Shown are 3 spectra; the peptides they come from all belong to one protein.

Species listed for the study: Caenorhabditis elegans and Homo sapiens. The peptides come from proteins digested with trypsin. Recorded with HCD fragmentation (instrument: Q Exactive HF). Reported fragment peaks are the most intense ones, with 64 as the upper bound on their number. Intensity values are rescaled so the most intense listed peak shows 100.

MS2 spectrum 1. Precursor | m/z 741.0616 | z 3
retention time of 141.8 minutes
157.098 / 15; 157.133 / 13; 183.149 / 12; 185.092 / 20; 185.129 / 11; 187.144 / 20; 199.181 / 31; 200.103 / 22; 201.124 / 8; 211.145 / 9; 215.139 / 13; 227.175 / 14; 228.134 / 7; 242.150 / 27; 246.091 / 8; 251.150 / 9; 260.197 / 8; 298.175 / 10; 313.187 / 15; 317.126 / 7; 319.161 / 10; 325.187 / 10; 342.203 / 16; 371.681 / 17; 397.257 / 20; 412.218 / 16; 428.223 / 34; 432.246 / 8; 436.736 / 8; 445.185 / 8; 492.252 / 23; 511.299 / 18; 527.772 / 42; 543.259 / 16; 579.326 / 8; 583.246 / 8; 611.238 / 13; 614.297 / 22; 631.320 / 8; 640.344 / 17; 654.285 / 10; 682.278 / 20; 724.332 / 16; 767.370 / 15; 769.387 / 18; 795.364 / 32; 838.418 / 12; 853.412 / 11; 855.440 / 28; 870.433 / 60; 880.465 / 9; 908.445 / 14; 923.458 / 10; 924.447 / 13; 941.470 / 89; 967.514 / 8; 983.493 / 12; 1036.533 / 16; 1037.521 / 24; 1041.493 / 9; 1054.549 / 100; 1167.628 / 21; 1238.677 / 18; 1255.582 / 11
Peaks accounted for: [(157.098, "a2"), (157.133, "int. AI-CO"), (183.149, "int. PI-CO"), (185.092, "b2"), (185.129, "int. AI"), (199.181, "int. II-CO"), (200.103, "int. AQ"), (211.145, "int. PI"), (227.175, "int. II"), (228.134, "int. IN"), (242.150, "int. QL"), (246.091, "int. NM"), (251.150, "int. HI"), (260.197, "y2"), (298.175, "b3"), (313.187, "int. AQL"), (317.126, "int. NMA"), (325.187, "int. PIN"), (397.257, "y3"), (412.218, "b4"), (445.185, "int. NMAQ"), (511.299, "y4"), (543.259, "b5"), (614.297, "b6"), (640.344, "y5"), (769.387, "y6"), (838.418, "b8-NH3"), (853.412, "y7-NH3"), (855.440, "b8"), (870.433, "y7"), (923.458, "y8-H2O"), (924.447, "y8-NH3"), (941.470, "y8"), (983.493, "b9"), (1036.533, "b10-H2O"), (1167.628, "b11"), (1238.677, "y11")]
Peptide candidates:
1) SPINMAQLQAIIATEENHIK [98%]

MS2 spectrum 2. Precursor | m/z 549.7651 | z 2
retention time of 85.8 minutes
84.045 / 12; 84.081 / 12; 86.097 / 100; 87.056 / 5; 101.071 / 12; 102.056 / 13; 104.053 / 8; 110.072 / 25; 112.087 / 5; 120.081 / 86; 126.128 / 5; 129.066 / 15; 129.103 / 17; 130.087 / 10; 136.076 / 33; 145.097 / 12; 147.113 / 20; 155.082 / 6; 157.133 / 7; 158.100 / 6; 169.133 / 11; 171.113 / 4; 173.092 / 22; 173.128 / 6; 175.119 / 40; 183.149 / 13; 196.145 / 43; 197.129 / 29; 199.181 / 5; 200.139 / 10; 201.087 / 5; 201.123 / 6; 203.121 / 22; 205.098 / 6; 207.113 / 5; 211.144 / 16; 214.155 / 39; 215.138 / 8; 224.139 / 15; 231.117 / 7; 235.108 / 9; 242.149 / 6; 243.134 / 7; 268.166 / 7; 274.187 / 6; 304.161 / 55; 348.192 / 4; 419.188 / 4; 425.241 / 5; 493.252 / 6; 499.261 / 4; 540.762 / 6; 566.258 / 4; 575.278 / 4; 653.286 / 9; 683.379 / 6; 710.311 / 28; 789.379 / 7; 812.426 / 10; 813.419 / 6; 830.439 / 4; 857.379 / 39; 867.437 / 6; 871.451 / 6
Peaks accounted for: [(84.045, "immonium E-H2O"), (86.097, "immonium L/I"), (101.071, "a1"), (102.056, "immonium E"), (112.087, "immonium R-NH3"), (120.081, "immonium F"), (175.119, "y1"), (205.098, "int. FG"), (207.113, "int. SF-CO"), (214.155, "a2"), (224.139, "b2-H2O"), (235.108, "int. SF"), (242.149, "b2"), (304.161, "y2"), (419.188, "y3"), (540.762, "prec-H2O^2"), (566.258, "y4"), (653.286, "y5"), (710.311, "y6"), (857.379, "y7")]
Peptide candidates:
1) QIFGSFDER [99%]

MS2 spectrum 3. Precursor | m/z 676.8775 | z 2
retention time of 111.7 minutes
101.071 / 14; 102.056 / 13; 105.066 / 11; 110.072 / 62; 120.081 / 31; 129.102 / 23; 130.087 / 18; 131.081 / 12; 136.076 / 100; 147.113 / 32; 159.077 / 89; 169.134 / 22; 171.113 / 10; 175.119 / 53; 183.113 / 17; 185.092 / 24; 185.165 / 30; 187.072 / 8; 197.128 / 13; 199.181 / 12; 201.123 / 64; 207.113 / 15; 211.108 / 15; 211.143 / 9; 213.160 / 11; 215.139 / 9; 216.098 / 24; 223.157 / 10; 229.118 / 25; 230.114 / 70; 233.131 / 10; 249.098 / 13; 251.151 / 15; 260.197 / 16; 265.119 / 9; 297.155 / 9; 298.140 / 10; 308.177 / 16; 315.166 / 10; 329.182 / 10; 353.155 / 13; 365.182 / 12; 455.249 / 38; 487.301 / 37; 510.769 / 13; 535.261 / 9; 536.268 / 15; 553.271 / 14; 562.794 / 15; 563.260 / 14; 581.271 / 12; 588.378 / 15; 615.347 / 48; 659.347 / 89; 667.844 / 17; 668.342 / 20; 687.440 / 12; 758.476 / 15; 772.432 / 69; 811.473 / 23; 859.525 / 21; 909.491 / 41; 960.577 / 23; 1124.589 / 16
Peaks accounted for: [(129.102, "y1-H2O"), (130.087, "y1-NH3"), (131.081, "a2"), (136.076, "immonium Y"), (147.113, "y1"), (159.077, "b2"), (230.114, "b3"), (260.197, "y2"), (297.155, "int. VTN-H2O"), (315.166, "int. VTN"), (329.182, "int. TNI"), (588.378, "y5"), (687.440, "y6"), (758.476, "y7"), (859.525, "y8"), (960.577, "y9")]
Peptide candidates:
1) TGAYTTAVTNILK [99%]

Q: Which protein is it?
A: TPM domain-containing protein (CELE_Y12A6A.1, Q9XXJ4, Caenorhabditis elegans).

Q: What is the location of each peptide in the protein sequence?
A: QIFGSFDER (127-135), SPINMAQLQAIIATEENHIK (136-155), TGAYTTAVTNILK (156-168).

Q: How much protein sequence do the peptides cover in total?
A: That is 42 of 209 residues, so 20%.